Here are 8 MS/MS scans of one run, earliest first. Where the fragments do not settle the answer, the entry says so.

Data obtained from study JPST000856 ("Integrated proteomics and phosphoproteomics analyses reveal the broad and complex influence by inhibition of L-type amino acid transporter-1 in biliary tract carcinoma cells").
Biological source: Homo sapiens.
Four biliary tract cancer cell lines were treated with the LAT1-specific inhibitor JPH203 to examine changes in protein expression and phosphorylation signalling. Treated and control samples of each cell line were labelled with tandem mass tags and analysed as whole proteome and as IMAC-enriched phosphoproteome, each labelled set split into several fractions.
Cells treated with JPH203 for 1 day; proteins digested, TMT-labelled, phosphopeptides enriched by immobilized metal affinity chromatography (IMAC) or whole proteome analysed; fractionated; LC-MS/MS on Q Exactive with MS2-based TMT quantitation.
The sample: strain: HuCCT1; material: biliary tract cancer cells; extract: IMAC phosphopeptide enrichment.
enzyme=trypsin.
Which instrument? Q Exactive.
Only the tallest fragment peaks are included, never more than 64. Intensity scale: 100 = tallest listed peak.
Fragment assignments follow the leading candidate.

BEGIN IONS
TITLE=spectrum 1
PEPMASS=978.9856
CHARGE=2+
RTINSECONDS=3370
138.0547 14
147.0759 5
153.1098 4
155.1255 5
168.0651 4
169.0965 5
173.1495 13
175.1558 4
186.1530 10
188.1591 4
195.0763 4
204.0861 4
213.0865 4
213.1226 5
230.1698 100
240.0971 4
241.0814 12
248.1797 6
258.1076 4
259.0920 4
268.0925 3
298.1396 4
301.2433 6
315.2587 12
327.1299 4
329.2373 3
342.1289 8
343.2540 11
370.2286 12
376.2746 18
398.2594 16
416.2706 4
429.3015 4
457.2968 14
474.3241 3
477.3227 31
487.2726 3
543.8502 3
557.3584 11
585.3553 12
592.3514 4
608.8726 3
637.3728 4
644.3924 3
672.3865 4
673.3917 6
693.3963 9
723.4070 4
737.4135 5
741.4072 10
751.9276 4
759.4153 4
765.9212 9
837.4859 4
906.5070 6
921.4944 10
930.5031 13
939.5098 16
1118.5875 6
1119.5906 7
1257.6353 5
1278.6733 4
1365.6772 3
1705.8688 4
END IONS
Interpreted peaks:
| m/z | ion |
|---|---|
| 376.2746 | y1 +K[TMT6plex] |
| 477.3227 | y2 +T |
| 592.3514 | y3 +D |
| 693.3963 | y4 +T |
| 906.5070 | y6 +NV |
| 1118.5875 | y8 +PD |
| 343.2540 | b1 +[TMT6plex]-L |
| 457.2968 | b2 +N |
| 585.3553 | b3 +Q |
| 672.3865 | b4 +S |
| 741.4072 | b5-H3PO4 |
| 315.2587 | a1 |
| 429.3015 | a2 |
| 557.3584 | a3 |
| 644.3924 | a4 |
| 327.1299 | int PDN |
| 230.1698 | whole tag |
| 1119.5906 | y8 isotope |
Top candidate: [TMT6plex]-LNQSS[Phospho]PDNVTDTK[TMT6plex]
Confidence: very high
Close rivals: -

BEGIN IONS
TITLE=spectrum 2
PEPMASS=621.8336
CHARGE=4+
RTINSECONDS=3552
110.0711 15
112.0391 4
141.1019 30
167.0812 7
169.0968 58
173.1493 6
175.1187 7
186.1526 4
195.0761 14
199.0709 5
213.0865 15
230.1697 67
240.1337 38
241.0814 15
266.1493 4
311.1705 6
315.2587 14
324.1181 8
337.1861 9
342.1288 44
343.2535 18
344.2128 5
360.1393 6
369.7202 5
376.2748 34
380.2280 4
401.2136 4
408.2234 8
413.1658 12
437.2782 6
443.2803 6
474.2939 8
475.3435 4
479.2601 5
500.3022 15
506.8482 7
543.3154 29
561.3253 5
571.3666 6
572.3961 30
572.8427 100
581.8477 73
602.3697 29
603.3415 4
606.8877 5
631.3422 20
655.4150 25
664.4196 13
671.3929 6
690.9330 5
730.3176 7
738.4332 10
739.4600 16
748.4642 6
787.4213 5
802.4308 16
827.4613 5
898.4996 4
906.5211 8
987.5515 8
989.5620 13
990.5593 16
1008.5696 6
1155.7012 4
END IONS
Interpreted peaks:
| m/z | ion |
|---|---|
| 376.2748 | y1 +K[TMT6plex] |
| 475.3435 | y2 +V |
| 572.3961 | y3 +P |
| 360.1393 | b3 +[Acetyl]-SET |
| 506.8482 | y5-H3PO4 2+ |
| 571.3666 | y6-H3PO4 2+ |
| 606.8877 | y7-H3PO4 2+ |
| 655.4150 | y8-H3PO4 2+ |
| 690.9330 | y9-H3PO4 2+ |
| 739.4600 | y10-H3PO4 2+ |
| 241.0814 | b2-H2O |
| 342.1288 | b3-H2O |
| 413.1658 | b4-H2O |
| 240.1337 | int APA |
| 266.1493 | int PAP |
| 311.1705 | int APAA |
| 337.1861 | int PAAP |
| 408.2234 | int PAAPA |
| 479.2601 | int PAAPAA |
| 230.1697 | whole tag |
Top candidate: [Acetyl]-SETAPAAPAAPAPAEK[TMT6plex]T[Phospho]PVK[TMT6plex]
Confidence: very high
Close rivals: -

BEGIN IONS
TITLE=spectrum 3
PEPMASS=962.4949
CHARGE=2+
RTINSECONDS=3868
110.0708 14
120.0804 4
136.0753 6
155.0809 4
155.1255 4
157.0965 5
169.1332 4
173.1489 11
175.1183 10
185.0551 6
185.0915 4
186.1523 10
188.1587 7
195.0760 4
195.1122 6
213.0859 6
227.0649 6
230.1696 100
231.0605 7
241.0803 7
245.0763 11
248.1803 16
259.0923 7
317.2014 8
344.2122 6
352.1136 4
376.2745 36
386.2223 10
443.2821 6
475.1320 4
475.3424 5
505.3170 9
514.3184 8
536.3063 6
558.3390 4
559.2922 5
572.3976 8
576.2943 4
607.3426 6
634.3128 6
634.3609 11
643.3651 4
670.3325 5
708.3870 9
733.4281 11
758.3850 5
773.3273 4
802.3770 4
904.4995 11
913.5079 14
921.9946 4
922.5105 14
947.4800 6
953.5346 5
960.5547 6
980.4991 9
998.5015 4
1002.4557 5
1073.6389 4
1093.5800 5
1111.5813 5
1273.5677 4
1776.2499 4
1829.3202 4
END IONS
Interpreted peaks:
| m/z | ion |
|---|---|
| 376.2745 | y1 +K[TMT6plex] |
| 505.3170 | y2 +E |
| 634.3609 | y3 +E |
| 733.4281 | y4 +V |
| 960.5547 | y6 +NI |
| 1073.6389 | y7 +L |
| 317.2014 | b1 +[TMT6plex]-S |
| 670.3325 | b4 +SHE |
| 643.3651 | y9-H3PO4 2+ |
| 386.2223 | b2-H2O |
| 980.4991 | b7-H3PO4 |
| 1093.5800 | b8-H3PO4 |
| 913.5079 | precursor-H3PO4 2+ |
| 110.0708 | immonium H |
| 230.1696 | whole tag |
Top candidate: [TMT6plex]-SSHET[Phospho]LNIVEEK[TMT6plex]
Confidence: high
Close rivals: -

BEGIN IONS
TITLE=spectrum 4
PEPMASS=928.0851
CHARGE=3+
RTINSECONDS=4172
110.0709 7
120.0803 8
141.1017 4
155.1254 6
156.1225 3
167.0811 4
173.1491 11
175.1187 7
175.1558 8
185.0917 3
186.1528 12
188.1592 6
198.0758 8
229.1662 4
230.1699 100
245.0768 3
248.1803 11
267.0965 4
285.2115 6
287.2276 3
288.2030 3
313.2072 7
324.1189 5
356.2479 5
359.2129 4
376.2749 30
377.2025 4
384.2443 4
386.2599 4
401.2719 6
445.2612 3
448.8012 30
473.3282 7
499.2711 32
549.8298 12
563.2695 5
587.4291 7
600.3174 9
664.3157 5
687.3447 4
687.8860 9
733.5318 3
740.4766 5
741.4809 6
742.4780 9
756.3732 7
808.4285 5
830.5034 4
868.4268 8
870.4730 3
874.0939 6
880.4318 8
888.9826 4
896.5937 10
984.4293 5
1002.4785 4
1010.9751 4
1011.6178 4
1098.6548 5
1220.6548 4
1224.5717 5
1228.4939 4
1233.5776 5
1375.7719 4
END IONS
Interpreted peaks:
| m/z | ion |
|---|---|
| 376.2749 | y1 +K[TMT6plex] |
| 733.5318 | y2 +K[TMT6plex] |
| 896.5937 | y3 +Y |
| 448.8012 | y3 2+ |
| 1011.6178 | y4 +D |
| 1098.6548 | y5 +S |
| 549.8298 | y5 2+ |
| 687.8860 | y7 2+ +FE |
| 377.2025 | b1 +[TMT6plex]-M[Oxidation] |
| 563.2695 | b3 +AD |
| 664.3157 | b4 +T |
| 1010.9751 | y13-H3PO4 2+ |
| 384.2443 | b2-CH4SO |
| 499.2711 | b3-CH4SO |
| 600.3174 | b4-CH4SO |
| 687.3447 | b5-CH4SO |
| 120.0803 | immonium F |
| 230.1699 | whole tag |
Top candidate: [TMT6plex]-M[Oxidation]ADTSS[Phospho]MDEDFESDYK[TMT6plex]K[TMT6plex]
Confidence: low
Close rivals: [TMT6plex]-M[Oxidation]ADTS[Phospho]SMDEDFESDYK[TMT6plex]K[TMT6plex] (low)

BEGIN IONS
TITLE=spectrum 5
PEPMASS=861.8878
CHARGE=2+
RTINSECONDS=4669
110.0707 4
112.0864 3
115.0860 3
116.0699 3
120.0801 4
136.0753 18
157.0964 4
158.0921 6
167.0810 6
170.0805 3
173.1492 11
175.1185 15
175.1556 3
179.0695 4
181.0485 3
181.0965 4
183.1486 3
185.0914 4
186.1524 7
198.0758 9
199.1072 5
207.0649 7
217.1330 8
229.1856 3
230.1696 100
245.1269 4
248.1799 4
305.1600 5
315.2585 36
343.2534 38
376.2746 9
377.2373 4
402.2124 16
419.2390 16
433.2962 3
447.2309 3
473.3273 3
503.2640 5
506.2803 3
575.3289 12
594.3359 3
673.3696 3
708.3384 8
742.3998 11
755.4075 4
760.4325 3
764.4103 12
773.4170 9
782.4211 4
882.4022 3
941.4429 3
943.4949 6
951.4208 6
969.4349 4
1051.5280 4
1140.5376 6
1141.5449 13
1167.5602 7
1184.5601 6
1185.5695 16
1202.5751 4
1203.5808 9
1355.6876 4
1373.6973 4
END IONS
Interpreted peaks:
| m/z | ion |
|---|---|
| 175.1185 | y1 +R |
| 419.2390 | y3 +PF |
| 575.3289 | y5 +GV |
| 343.2534 | b1 +[TMT6plex]-L |
| 158.0921 | y1-NH3 |
| 305.1600 | y2-NH3 |
| 402.2124 | y3-NH3 |
| 315.2585 | a1 |
| 112.0864 | immonium R-NH3 |
| 120.0801 | immonium F |
| 230.1696 | whole tag |
Top candidate: [TMT6plex]-LPS[Phospho]TS[Phospho]GSEGVPFR
Confidence: very low
Close rivals: [TMT6plex]-LPS[Phospho]TSGS[Phospho]EGVPFR (very low); [TMT6plex]-LPS[Phospho]T[Phospho]SGSEGVPFR (very low); [TMT6plex]-LPST[Phospho]S[Phospho]GSEGVPFR (very low)

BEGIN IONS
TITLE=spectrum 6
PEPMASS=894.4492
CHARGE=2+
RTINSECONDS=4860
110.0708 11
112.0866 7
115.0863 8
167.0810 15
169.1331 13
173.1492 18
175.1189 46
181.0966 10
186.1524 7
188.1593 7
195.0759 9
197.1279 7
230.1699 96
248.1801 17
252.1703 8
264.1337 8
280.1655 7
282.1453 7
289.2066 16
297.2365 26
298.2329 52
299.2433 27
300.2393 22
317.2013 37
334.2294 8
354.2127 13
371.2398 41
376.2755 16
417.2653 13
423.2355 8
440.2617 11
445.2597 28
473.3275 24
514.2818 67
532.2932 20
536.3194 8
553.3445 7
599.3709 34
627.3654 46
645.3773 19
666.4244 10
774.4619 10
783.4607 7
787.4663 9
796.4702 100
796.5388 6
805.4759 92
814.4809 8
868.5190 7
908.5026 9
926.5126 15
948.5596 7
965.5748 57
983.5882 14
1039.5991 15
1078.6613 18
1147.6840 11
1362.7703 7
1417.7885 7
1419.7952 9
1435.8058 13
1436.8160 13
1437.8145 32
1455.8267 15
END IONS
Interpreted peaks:
| m/z | ion |
|---|---|
| 175.1189 | y1 +R |
| 371.2398 | y3 +PV |
| 317.2013 | b1 +[TMT6plex]-S |
| 445.2597 | b2 +Q |
| 354.2127 | y3-NH3 |
| 440.2617 | y4-H3PO4 |
| 553.3445 | y5-H3PO4 |
| 666.4244 | y6-H3PO4 |
| 868.5190 | y8-H3PO4 |
| 965.5748 | y9-H3PO4 |
| 1078.6613 | y10-H3PO4 |
| 514.2818 | b3-H3PO4 |
| 627.3654 | b4-H3PO4 |
| 926.5126 | b7-H3PO4 |
| 1039.5991 | b8-H3PO4 |
| 289.2066 | a1 |
| 417.2653 | a2 |
| 112.0866 | immonium R-NH3 |
| 230.1699 | whole tag |
Top candidate: [TMT6plex]-SQS[Phospho]LPTTLLS[Phospho]PVR
Confidence: high
Close rivals: -

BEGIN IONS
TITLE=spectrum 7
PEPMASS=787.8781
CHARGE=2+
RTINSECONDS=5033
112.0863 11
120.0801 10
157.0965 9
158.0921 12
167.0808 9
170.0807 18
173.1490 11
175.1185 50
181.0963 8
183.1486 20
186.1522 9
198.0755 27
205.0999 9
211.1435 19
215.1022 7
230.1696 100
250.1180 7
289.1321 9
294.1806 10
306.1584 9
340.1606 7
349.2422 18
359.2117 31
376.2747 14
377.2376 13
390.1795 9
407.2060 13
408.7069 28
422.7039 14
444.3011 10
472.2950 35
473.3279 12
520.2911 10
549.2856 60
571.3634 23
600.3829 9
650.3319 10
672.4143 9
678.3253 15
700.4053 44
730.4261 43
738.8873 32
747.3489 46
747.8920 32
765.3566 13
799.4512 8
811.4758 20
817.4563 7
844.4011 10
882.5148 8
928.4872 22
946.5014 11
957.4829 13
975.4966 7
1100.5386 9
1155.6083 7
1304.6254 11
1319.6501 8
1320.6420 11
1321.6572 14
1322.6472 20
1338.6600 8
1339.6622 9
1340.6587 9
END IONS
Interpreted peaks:
| m/z | ion |
|---|---|
| 175.1185 | y1 +R |
| 306.1584 | y2 +M |
| 407.2060 | y3 +T |
| 520.2911 | y4 +L |
| 730.4261 | y6 +PL |
| 377.2376 | b1 +[TMT6plex]-F |
| 549.2856 | b3 +GD |
| 678.3253 | b4 +E |
| 158.0921 | y1-NH3 |
| 289.1321 | y2-NH3 |
| 390.1795 | y3-NH3 |
| 799.4512 | y7-H3PO4 |
| 928.4872 | y8-H3PO4 |
| 1100.5386 | y10-H3PO4 |
| 747.3489 | b5-H3PO4 |
| 844.4011 | b6-H3PO4 |
| 957.4829 | b7-H3PO4 |
| 349.2422 | a1 |
| 650.3319 | a4 |
| 738.8873 | precursor-H3PO4 2+ |
| 112.0863 | immonium R-NH3 |
| 120.0801 | immonium F |
| 230.1696 | whole tag |
Top candidate: [TMT6plex]-FGDES[Phospho]PLLTMR
Confidence: very high
Close rivals: -

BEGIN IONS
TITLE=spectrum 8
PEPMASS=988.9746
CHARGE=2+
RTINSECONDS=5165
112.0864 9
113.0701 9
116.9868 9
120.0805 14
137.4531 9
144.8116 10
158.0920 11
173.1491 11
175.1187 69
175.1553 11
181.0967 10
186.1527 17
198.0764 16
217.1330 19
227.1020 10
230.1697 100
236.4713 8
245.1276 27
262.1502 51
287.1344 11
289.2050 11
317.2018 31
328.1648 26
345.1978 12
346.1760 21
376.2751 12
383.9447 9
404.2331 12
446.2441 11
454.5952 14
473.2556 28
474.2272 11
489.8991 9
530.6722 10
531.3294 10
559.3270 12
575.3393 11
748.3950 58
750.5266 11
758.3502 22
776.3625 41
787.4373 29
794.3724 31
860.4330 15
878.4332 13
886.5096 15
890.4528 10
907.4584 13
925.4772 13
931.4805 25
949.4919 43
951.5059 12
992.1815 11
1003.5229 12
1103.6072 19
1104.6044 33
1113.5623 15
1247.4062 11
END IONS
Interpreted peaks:
| m/z | ion |
|---|---|
| 175.1187 | y1 +R |
| 748.3950 | y6 |
| 1103.6072 | y9 +ILE |
| 317.2018 | b1 +[TMT6plex]-S |
| 404.2331 | b2 +S |
| 158.0920 | y1-NH3 |
| 287.1344 | y2-NH3 |
| 473.2556 | b3-H3PO4 |
| 776.3625 | b6-H3PO4 |
| 289.2050 | a1 |
| 328.1648 | int PFT-H2O |
| 346.1760 | int PFT |
| 112.0864 | immonium R-NH3 |
| 120.0805 | immonium F |
| 230.1697 | whole tag |
Top candidate: [TMT6plex]-SSS[Phospho]TSDILEPFTVER
Confidence: low
Close rivals: [TMT6plex]-SSSTS[Phospho]DILEPFTVER (very low); [TMT6plex]-SSST[Phospho]SDILEPFTVER (very low)